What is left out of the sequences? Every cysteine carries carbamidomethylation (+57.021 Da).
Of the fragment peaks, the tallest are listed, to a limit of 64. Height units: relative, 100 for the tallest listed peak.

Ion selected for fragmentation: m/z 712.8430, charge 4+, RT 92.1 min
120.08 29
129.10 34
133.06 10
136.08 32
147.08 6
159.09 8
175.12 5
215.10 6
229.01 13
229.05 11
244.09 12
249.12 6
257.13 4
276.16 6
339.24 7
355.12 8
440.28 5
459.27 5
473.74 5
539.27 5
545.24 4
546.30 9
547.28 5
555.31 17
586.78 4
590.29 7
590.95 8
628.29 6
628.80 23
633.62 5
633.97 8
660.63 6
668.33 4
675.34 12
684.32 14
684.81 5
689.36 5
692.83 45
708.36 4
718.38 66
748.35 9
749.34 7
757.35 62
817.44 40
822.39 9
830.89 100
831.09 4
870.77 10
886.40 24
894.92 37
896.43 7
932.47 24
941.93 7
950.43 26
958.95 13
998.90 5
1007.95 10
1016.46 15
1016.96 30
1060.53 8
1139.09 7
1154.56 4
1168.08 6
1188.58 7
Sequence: KPITDYVDQQFEQYFRDESGLNR, 0.99
PTMs: none | Elemental formula: C126H186N34O42 | Monoisotopic mass: 2847.3464 Da | Matched intensity: 76% | Bonds covered: 17 of 22 | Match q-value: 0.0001 | Organism: Homo sapiens | Order taken from the database: K1-I3, R16-D17, G20-N22
Matched peaks: 120.08 imm F | 136.08 imm Y | 175.12 y1 | 215.10 VD internal | 244.09 DQ internal | 339.24 b3 | 440.28 b4 | 459.27 y4 | 473.74 y8^2+ | 546.30 y5 | 547.28 y9^2+ | 555.31 b5 | 628.80 y10^2+ | 668.33 b11^2+ | 675.34 y6 | 684.32 y11-17^2+ | 692.83 y11^2+ | 718.38 b6 | 748.35 y12-18^2+ | 757.35 y12^2+ | 817.44 b7 | 822.39 y13-17^2+ | 830.89 y13^2+ | 886.40 y14-17^2+ | 894.92 y14^2+ | 932.47 b8 | 950.43 y15-17^2+ | 958.95 y15^2+ | 1007.95 y16-17^2+ | 1016.46 y16^2+ | 1016.96 y16^2+ isotope | 1060.53 b9 | 1188.58 b10

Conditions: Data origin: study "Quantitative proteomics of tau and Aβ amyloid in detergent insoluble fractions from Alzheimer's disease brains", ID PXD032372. The specimen is from Homo sapiens. The digestion used Lys-N. MS2 spectra: HCD, acquired on Orbitrap Eclipse.